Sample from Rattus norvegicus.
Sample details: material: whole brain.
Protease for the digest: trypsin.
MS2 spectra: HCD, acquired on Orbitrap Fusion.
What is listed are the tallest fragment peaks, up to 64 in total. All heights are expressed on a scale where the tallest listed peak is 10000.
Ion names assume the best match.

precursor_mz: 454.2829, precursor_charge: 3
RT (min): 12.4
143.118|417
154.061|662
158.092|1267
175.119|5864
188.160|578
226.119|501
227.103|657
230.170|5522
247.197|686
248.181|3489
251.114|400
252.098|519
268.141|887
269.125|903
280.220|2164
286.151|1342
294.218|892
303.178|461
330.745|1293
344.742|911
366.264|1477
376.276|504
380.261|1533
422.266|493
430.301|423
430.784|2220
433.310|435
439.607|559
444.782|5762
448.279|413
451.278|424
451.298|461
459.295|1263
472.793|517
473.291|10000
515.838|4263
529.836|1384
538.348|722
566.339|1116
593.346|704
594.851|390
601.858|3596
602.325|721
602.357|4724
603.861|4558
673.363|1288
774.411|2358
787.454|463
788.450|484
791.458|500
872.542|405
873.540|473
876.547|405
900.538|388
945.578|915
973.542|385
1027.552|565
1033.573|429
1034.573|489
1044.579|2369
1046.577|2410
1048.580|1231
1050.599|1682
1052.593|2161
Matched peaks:
* 158.092 = y1-NH3
* 175.119 = y1
* 230.170 = cleaved tag
* 286.151 = y2-NH3
* 294.218 = b1^2
* 303.178 = y2
* 344.742 = b2^2
* 380.261 = b3^2
* 444.782 = b4^2
* 448.279 = p-H2O^3
* 529.836 = b6^2
* 602.325 = y5
* 673.363 = y6
* 774.411 = y7
* 945.578 = b5
Assignment: (+229.16)-K(+229.16)TAEGLQR - confident
PTMs: a TMT 6/10/11-plex tag on the N-terminus and a TMT 6/10/11-plex tag on K1
Molecular formula: C53[13C]8H107N15[15N]2O17
Theoretical neutral mass: 1359.8240 Da
Error: +2.1 ppm
Bond coverage: 7 of 7
Organism: Rattus norvegicus
Precursor neutral mass: 1359.827 Da
Stretches of unproven order: none